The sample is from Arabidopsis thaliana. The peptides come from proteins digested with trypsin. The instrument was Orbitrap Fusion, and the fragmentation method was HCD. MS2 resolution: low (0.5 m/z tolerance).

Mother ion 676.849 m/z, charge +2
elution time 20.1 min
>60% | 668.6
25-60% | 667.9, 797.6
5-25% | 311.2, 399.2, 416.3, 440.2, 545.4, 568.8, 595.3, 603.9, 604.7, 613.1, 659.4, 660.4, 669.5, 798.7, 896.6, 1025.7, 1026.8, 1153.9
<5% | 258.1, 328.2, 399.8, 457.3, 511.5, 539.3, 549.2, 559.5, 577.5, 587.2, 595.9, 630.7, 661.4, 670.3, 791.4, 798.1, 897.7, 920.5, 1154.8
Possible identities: {"QAQEVHDELRK": "confident"}
Modifications: none
Theoretical neutral mass: 1351.6844 Da
Intensity explained: 46%
Bonds covered: 7 of 10
From protein: Triosephosphate isomerase, cytosolic (CTIMC, P48491)
Protein positions: 181-191
Protein's organism: Arabidopsis thaliana
Precursor neutral mass: 1351.683 Da
Termini: one end was not made by the enzyme
Identified fragments: 311.2 (b3-NH3), 328.2 (b3), 416.3 (y3), 440.2 (b4-NH3), 457.3 (b4), 539.3 (b5-NH3), 545.4 (y4), 577.5 (y9^2), 603.9 (b10^2 or y10-H2O^2), 613.1 (y10^2), 667.9 (precursor-H2O^2), 791.4 (b7-NH3), 797.6 (y6), 896.6 (y7), 897.7 (y7 isotope), 920.5 (b8-NH3), 1025.7 (y8), 1026.8 (y8 isotope), 1153.9 (y9), 1154.8 (y9 isotope)